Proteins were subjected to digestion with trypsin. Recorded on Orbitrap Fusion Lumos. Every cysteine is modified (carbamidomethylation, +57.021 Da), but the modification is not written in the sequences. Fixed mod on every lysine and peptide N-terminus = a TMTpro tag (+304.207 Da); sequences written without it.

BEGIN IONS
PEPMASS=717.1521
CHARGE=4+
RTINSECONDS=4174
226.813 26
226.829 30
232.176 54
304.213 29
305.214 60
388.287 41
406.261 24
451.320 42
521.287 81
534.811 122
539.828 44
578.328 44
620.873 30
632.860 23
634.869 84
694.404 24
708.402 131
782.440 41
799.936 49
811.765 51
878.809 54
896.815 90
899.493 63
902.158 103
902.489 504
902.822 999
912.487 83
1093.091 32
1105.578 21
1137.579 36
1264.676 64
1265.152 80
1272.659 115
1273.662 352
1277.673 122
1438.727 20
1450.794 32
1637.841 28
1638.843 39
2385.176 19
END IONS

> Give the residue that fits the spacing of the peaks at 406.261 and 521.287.
The observed gap, 115.026, agrees with the residue mass of aspartate (D), 115.027.

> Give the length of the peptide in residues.
Its length is 16 residues.

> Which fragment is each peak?
304.213 is y2²⁺ | 305.214 is intact tag | 406.261 is b1 | 451.320 is y1 | 521.287 is b2 | 534.811 is b4²⁺ | 539.828 is y6²⁺ | 578.328 is b5²⁺ | 632.860 is y8²⁺ | 634.869 is b6²⁺ | 708.402 is b7²⁺ | 782.440 is y14³⁺ | 899.493 is y12²⁺ | 1450.794 is y9

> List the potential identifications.
* TDKDSLFWGEQTIERK, probability 99%